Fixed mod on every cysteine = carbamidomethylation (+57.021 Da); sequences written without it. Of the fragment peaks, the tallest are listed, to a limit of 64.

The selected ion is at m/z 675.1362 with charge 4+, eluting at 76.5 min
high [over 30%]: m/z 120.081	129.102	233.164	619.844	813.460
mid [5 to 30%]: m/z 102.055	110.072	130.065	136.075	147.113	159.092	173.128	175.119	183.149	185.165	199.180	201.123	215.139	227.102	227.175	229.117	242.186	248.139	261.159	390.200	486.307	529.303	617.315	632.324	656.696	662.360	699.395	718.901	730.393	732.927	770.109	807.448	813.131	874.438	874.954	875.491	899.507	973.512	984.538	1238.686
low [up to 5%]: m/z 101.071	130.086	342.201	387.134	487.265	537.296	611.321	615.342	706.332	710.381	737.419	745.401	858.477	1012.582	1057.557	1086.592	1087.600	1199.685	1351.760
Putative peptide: FLEVIKPFCVILPEIQ(deam)KPERKI
Confidence: very likely
Mass error: -6.7 ppm | Share of listed intensity explained: 61% | Source protein: Protein transport protein Sec61 subunit alpha isoform 1 (SEC61A1, P61619) | Species: Homo sapiens
What each peak is:
ion	m/z
y(7)	899.507
y(10)	1238.686
y(10)++	619.844
y(11)	1351.760
y(12)++	732.927
y(16)++	984.538
y(16)+++	656.696
y(17)+++	699.395
y(19)+++	770.109
y(20)+++	813.131
b(2)	261.159
b(3)	390.200
b(20)+++	813.460
y(2)-H2O	242.186
a(2)	233.164
internal-IL-CO	199.180
internal-EV-CO	201.123
internal-PE	227.102
internal-IL	227.175
internal-EV	229.117
internal-LEV	342.201
internal-PFCVIL	730.393
Imm-E	102.055
Imm-F	120.081

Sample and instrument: The sample material stems from Homo sapiens. Sample conditions: extract: K-GG peptide immunoprecipitation; dose: 10 mg protein input. Fragmentation method: HCD.